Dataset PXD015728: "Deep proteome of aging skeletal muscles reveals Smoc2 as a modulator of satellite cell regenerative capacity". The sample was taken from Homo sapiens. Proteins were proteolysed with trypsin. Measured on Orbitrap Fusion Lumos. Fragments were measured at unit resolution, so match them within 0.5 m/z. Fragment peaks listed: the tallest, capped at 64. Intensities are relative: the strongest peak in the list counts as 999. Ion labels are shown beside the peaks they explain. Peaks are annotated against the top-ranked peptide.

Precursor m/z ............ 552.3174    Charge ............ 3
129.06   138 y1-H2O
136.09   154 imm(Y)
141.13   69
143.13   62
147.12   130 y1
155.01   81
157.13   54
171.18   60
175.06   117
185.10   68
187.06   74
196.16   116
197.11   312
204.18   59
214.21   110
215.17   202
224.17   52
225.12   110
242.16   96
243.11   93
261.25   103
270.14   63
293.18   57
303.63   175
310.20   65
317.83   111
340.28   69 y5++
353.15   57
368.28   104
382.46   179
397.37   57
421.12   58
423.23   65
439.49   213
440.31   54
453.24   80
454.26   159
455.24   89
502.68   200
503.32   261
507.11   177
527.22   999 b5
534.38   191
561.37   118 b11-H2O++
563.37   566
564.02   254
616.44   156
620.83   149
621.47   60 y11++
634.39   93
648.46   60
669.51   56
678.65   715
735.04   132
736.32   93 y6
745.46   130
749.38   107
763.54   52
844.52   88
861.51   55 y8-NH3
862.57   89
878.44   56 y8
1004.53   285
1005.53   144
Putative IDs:
1. KSTPLHLAAGYNRVK (65%)
2. KNQALNIAWQKVNK (5%)
More than one peptide fits the precursor and some of the fragments.
Measured neutral mass: 1653.930 Da